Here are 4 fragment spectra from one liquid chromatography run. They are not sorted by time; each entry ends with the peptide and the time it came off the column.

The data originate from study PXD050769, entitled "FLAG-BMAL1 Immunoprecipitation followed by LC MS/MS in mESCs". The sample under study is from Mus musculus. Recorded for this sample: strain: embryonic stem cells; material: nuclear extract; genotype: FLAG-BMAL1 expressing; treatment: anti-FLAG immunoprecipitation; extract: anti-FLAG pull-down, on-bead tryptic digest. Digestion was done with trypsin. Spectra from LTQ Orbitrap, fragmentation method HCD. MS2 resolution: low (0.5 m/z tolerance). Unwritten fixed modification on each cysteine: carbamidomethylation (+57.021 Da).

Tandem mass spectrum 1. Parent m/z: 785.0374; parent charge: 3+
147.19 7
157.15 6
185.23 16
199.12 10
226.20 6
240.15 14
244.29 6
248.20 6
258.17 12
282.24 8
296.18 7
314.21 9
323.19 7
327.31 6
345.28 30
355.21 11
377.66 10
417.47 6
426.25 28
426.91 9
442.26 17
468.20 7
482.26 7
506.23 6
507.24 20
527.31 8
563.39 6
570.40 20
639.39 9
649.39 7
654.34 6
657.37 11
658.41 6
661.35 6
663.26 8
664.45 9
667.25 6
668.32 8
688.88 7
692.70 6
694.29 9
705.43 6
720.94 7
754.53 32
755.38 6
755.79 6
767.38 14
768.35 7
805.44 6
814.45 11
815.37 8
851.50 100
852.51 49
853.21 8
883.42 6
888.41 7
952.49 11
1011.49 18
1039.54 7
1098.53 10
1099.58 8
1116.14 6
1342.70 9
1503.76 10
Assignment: SPEKPPQSTSSESCPPSPQPTK, probability 99%
Fragment assignments:
* 147.19 = y1
* 248.20 = y2
* 345.28 = y3
* 570.40 = y5
* 657.37 = y6
* 754.53 = y7
* 1011.49 = y9
* 506.23 = y9++
* 1098.53 = y10
* 185.23 = b2
* 314.21 = b3
* 442.26 = b4
* 952.49 = b9
* 1039.54 = b10
* 1342.70 = b13
* 327.31 = y3-H2O
* 639.39 = y6-H2O
* 296.18 = b3-H2O
* 883.42 = b17-H2O++
* 157.15 = a2
* 426.25 = b8++ or y8++
* 663.26 = b13-H2O++ or b13-NH3++
* 851.50 = y8 or b8
* 755.38 = y7 13C
* 1099.58 = y10 13C
tR = 18.8 min

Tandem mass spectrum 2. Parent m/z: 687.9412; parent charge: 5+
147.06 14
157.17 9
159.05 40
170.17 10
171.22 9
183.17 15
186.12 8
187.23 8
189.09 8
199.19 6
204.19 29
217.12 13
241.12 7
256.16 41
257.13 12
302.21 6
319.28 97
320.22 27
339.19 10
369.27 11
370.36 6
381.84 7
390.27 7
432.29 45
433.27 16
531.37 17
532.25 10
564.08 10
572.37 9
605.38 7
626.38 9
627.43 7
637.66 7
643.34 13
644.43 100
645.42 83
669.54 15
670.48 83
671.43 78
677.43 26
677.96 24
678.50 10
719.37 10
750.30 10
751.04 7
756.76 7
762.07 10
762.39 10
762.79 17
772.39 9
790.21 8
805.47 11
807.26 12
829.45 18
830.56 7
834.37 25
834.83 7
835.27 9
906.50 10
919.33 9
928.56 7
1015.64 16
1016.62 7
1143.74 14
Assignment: WDKDDFESEEEDVKTTQPIQSVGKPSSIIK, probability 99%
Fragment assignments:
* 147.06 = y1
* 187.23 = y3++
* 644.43 = y6
* 772.39 = y7
* 829.45 = y8
* 928.56 = y9
* 1015.64 = y10
* 1143.74 = y11
* 572.37 = y11++
* 677.43 = y13++
* 906.50 = y17++
* 719.37 = y20+++
* 762.39 = y21+++
* 805.47 = y22+++
* 302.21 = b2
* 807.26 = b6
* 626.38 = y6-H2O
* 790.21 = b6-NH3
* 919.33 = b7-NH3
* 159.05 = imm. W
* 830.56 = y8 13C
* 1016.62 = y10 13C
tR = 46.9 min

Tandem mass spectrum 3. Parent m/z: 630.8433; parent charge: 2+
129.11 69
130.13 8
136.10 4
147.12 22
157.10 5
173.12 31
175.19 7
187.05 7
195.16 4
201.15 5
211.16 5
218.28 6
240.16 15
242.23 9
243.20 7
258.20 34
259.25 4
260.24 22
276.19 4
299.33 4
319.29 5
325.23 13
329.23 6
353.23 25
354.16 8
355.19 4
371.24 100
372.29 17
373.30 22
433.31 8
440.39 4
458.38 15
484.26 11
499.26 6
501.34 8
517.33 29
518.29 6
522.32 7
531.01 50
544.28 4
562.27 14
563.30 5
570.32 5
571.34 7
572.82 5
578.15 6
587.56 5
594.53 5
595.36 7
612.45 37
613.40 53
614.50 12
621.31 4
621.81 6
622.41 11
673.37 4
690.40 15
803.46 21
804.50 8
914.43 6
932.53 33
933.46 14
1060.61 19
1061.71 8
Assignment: SLKEIQENTAK, probability 99%
Fragment assignments:
* 147.12 = y1
* 218.28 = y2
* 319.29 = y3
* 433.31 = y4
* 562.27 = y5
* 690.40 = y6
* 803.46 = y7
* 932.53 = y8
* 1060.61 = y9
* 531.01 = y9++
* 587.56 = y10++
* 329.23 = b3
* 458.38 = b4
* 571.34 = b5
* 129.11 = y1-H2O
* 544.28 = y5-H2O
* 673.37 = y6-NH3
* 440.39 = b4-H2O
* 173.12 = a2
* 563.30 = y5 13C
* 804.50 = y7 13C
* 933.46 = y8 13C
* 1061.71 = y9 13C
tR = 14.8 min

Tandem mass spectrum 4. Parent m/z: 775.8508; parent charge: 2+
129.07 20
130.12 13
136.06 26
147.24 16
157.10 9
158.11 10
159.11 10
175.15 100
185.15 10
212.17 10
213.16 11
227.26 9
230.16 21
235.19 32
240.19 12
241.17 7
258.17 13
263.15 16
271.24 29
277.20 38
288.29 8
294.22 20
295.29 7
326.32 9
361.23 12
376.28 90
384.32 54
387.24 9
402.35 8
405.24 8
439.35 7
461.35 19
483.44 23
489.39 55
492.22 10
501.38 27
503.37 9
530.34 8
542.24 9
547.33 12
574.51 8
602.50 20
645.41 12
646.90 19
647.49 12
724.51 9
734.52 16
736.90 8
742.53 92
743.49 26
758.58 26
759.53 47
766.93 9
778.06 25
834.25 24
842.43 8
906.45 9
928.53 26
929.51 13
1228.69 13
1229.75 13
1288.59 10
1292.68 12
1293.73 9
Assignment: YVNDMWPGSPQEK, probability 99%
Fragment assignments:
* 147.24 = y1
* 501.38 = y4
* 645.41 = y6
* 742.53 = y7
* 928.53 = y8
* 530.34 = y9++
* 1288.59 = y11
* 263.15 = b2
* 492.22 = b4
* 906.45 = b7
* 258.17 = y2-H2O
* 387.24 = y3-NH3
* 483.44 = y4-H2O
* 724.51 = y7-H2O
* 235.19 = a2
* 766.93 = parent-H2O++
* 159.11 = imm. W
* 743.49 = y7 13C
* 929.51 = y8 13C
tR = 42.5 min